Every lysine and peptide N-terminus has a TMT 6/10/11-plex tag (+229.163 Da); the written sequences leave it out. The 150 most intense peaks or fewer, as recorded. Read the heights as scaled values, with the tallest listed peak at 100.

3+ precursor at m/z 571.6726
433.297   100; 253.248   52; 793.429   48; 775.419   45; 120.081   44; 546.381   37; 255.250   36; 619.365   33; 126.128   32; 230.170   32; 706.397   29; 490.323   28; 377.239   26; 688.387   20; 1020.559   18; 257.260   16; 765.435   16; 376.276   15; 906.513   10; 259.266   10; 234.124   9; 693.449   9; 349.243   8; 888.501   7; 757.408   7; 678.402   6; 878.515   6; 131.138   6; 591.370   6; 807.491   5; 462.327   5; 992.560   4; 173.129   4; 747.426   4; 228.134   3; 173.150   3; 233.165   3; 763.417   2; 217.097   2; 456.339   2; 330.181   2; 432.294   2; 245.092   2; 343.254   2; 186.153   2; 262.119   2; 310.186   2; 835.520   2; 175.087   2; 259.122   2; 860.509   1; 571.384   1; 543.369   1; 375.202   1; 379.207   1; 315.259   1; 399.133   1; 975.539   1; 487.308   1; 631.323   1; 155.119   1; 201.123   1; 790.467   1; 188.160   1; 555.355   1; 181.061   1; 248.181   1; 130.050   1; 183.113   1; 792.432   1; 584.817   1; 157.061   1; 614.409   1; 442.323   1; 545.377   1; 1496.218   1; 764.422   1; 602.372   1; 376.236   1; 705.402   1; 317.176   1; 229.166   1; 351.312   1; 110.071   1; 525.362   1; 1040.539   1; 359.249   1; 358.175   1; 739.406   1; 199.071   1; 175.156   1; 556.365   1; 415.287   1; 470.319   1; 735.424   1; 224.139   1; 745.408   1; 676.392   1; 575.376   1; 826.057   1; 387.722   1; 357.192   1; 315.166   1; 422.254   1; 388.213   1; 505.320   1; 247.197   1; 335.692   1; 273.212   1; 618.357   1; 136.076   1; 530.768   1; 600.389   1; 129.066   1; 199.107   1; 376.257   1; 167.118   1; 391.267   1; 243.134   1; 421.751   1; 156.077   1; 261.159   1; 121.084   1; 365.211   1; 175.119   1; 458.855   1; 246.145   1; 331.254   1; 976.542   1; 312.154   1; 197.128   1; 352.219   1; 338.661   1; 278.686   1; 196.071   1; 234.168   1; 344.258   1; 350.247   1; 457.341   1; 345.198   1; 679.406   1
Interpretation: FLESSINFLGK [firm]
Molecular formula: C75[13C]8H131N15[15N]2O21; Calculated monoisotopic mass: 1711.9915 Da; Error: +2.6 ppm; Intensity explained: 75%
Annotated peaks: 120.081 immonium F, 121.084 immonium F 13C, 126.128 reporter, 131.138 reporter, 173.129 internal-SI-CO, 183.113 internal-SI-H2O, 201.123 internal-SI, 228.134 internal-IN, 230.170 intact tag, 233.165 internal-FL-CO, 234.124 internal-NF-CO, 234.168 internal-FL-CO 13C, 243.134 internal-LE, 261.159 internal-FL, 262.119 internal-NF, 315.166 internal-SIN, 349.243 a1, 350.247 a1 13C, 359.249 y1-NH3, 375.202 internal-INF, 376.276 y1, 377.239 b1, 415.287 y2-H2O, 433.297 y2, 462.327 a2, 490.323 b2, 546.381 y3, 591.370 a3, 619.365 b3, 678.402 a4, 679.406 a4 13C, 688.387 b4-H2O, 693.449 y4, 706.397 b4, 765.435 a5, 775.419 b5-H2O, 790.467 y5-NH3, 793.429 b5, 807.491 y5, 878.515 a6, 888.501 b6-H2O, 906.513 b6, 992.560 a7, 1020.559 b7

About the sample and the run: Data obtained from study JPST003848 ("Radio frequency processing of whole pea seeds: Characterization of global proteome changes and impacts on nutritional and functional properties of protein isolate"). Sample: Lathyrus oleraceus subsp. oleraceus. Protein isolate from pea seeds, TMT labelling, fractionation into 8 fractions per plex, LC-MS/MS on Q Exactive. Experimental condition: material: seed protein isolate. The proteins were cleaved with trypsin. The measurements were made on Q Exactive.